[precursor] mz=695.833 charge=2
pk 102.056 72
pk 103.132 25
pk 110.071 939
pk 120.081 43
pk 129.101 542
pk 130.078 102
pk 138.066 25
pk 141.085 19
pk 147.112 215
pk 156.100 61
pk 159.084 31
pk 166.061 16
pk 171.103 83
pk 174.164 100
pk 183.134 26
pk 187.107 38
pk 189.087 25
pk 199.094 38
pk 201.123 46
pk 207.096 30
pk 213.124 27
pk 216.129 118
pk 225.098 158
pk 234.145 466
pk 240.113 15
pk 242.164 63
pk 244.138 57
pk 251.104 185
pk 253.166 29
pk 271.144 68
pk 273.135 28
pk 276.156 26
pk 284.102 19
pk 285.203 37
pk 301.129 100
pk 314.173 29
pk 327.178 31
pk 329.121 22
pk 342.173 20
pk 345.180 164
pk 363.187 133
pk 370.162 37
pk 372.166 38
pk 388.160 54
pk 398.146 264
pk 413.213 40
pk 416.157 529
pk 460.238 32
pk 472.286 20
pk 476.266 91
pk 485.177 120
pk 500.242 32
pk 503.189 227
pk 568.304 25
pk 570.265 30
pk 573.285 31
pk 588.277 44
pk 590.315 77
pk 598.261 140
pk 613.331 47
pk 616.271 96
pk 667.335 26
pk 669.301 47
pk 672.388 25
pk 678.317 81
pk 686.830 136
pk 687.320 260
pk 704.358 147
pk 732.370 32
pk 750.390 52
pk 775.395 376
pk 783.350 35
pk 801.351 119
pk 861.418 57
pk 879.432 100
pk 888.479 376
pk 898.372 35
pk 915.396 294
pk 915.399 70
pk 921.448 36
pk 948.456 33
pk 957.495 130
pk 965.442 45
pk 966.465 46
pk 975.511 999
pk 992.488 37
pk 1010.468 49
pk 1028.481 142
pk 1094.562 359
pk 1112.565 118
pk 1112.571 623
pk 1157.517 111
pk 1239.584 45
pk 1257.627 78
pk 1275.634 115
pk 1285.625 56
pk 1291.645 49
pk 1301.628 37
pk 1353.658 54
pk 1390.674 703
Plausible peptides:
- DYHSLANNLESK, near certain
Mods: none; Chemical formula: C59H91N17O22; Calculated monoisotopic mass: 1389.6525 Da; Measured neutral mass: 1389.651 Da; Stretches of unproven order: none
Fragment assignments: {"975.511": "y9", "110.071": "Imm-H", "1112.571": "y10", "129.101": "y1-18", "416.157": "b3", "234.145": "y2", "888.479": "y8", "775.395": "y7", "1094.562": "y10-18", "915.396": "b8", "398.146": "b3-18", "503.189": "b4", "147.112": "y1", "251.104": "a2", "345.180": "y3-18", "225.098": "internal-HS", "704.358": "y6", "1028.481": "b9", "598.261": "b5-18", "686.830": "precursor-18^2", "363.187": "y3", "957.495": "y9-18", "485.177": "b4-18", "801.351": "b7", "1275.634": "y11", "1157.517": "b10", "301.129": "internal-YH", "616.271": "b5", "1257.627": "y11-18", "590.315": "y5", "102.056": "Imm-E", "388.160": "a3", "1010.468": "b9-18", "669.301": "b6-18", "201.123": "internal-SL", "588.277": "a5", "413.213": "internal-LANN", "898.372": "b8-17", "783.350": "b7-18", "573.285": "y5-17", "570.265": "b10-18^2", "273.135": "internal-YH-28"}

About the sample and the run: Cleaved with trypsin.